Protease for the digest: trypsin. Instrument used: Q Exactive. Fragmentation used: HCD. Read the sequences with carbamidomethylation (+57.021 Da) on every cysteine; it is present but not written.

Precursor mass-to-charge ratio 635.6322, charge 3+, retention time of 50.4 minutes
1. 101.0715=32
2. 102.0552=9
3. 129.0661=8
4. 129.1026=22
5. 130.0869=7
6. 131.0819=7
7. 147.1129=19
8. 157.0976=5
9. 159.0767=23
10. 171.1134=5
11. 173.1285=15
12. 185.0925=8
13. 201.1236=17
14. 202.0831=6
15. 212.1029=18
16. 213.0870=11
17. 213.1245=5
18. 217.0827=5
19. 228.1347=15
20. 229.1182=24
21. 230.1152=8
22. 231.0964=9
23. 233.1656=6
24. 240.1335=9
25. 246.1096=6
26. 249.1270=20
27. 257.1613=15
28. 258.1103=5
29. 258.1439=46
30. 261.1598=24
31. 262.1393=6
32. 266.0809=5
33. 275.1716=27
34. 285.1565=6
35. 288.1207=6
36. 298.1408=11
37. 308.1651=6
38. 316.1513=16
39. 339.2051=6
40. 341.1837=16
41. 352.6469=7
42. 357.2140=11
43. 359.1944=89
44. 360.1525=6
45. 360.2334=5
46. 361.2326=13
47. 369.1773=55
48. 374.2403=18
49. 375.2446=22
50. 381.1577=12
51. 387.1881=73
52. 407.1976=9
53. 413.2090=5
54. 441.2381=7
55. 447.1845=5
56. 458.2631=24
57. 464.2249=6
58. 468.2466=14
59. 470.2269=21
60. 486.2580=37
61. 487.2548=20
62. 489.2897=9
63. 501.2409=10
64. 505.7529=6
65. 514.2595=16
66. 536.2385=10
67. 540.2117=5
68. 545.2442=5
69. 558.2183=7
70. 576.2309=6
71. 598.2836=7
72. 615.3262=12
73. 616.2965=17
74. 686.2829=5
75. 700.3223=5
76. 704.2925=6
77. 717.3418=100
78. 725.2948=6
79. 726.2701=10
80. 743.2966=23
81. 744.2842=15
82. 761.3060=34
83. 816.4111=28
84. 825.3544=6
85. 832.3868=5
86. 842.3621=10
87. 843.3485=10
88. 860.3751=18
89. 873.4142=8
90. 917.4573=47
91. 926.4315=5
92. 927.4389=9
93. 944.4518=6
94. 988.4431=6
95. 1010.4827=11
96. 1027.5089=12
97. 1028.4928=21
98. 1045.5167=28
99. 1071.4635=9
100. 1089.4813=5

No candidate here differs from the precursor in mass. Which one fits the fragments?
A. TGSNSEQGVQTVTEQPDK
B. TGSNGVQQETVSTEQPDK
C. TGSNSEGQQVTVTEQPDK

TGSNSEQGVQTVTEQPDK, choice A. Matched b and y ions: 19 for A, 9 for B and 16 for C.

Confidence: 0.99
Ions assigned: [(147.1129, "y1"), (262.1393, "y2"), (359.1944, "y3"), (487.2548, "y4"), (616.2965, "y5"), (717.3418, "y6"), (816.4111, "y7"), (917.4573, "y8"), (1045.5167, "y9"), (159.0767, "b2"), (246.1096, "b3"), (360.1525, "b4"), (447.1845, "b5"), (576.2309, "b6"), (704.2925, "b7"), (761.3060, "b8"), (860.3751, "b9"), (988.4431, "b10"), (1089.4813, "b11"), (129.1026, "y1-H2O"), (130.0869, "y1-NH3"), (341.1837, "y3-H2O"), (470.2269, "y4-NH3"), (598.2836, "y5-H2O"), (700.3223, "y6-NH3"), (1027.5089, "y9-H2O"), (1028.4928, "y9-NH3"), (514.2595, "y9-H2O 2+"), (558.2183, "b6-H2O"), (686.2829, "b7-H2O"), (743.2966, "b8-H2O"), (744.2842, "b8-NH3"), (842.3621, "b9-H2O"), (843.3485, "b9-NH3"), (1071.4635, "b11-H2O"), (131.0819, "a2"), (832.3868, "a9"), (157.0976, "internal GV"), (173.1285, "internal TV-CO"), (185.0925, "internal PD-CO"), (201.1236, "internal TV"), (202.0831, "internal SN"), (212.1029, "internal QT-H2O"), (213.0870, "internal PD"), (217.0827, "internal SE"), (228.1347, "internal VQ"), (230.1152, "internal QT"), (231.0964, "internal TE"), (258.1103, "internal EQ"), (285.1565, "internal QGV"), (101.0715, "imm. Q"), (102.0552, "imm. E")]